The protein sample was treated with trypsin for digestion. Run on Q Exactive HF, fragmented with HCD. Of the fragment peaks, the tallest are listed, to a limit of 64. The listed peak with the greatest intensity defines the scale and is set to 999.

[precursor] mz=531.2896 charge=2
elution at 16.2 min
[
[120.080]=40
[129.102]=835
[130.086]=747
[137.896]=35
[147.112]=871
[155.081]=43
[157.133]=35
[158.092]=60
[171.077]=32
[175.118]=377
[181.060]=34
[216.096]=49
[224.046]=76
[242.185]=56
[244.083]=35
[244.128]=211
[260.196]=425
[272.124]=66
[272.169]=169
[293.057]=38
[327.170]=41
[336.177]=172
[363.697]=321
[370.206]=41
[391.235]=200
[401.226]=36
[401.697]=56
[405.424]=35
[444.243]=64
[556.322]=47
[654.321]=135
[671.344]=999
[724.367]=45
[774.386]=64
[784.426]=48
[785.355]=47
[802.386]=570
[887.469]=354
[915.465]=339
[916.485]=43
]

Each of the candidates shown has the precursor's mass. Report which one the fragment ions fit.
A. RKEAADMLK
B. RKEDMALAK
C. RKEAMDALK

RKEAADMLK, labeled A. Looking at matched b and y ions, we get 9 for A, 2 for B and 5 for C.

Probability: 90%
Fragment ions:
147.112: y1
260.196: y2
391.235: y3
556.322: b5
671.344: b6
336.177: b6^2
802.386: b7
401.697: b7^2
915.465: b8
129.102: y1-H2O
130.086: y1-NH3
242.185: y2-H2O
887.469: y8-H2O
654.321: b6-NH3
327.170: b6-H2O^2
785.355: b7-NH3
774.386: a7
272.124: internal EAA